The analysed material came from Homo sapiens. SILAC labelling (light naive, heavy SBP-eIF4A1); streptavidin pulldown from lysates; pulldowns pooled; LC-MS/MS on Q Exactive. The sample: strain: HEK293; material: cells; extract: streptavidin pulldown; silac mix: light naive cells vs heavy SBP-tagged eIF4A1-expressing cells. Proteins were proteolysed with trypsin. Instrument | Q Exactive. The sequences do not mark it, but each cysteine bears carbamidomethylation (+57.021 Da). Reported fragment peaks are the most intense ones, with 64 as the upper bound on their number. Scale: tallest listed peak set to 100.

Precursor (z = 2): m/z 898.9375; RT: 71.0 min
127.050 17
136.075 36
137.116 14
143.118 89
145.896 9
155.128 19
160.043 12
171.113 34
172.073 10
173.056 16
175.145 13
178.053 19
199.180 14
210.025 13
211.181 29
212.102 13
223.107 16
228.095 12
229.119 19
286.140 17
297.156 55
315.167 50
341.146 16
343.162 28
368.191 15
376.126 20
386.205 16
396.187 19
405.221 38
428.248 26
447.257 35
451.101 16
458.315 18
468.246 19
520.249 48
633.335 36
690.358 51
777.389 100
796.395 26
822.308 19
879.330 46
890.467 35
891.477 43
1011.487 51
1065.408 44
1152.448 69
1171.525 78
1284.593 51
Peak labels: 136.08 = imm. Y, 137.12 = y1-18, 143.12 = a2, 155.13 = y1, 171.11 = b2, 286.14 = int DGI, 315.17 = a4, 343.16 = b4, 376.13 = int CNT, 405.22 = y3, 520.25 = y4, 633.34 = y5, 796.40 = y6, 1011.49 = y8, 1171.53 = y9, 1284.59 = y10
Proposed sequence: AVGDGILCNTYIDSYK[Label:13C(6)15N(2)]
Confidence in the match: 99%
Chemical formula: C72[13C]6H121N17[15N]2O27S; Bonds covered: 10 of 15; Protein: Programmed cell death protein 4 (PDCD4, Q53EL6); Position in protein: 268-283; Organism: Homo sapiens; Observed mass: 1795.860 Da; Residues whose order the peaks leave open: A1-V2, G3-D4, G5-I6, N9-T10, S14-Y15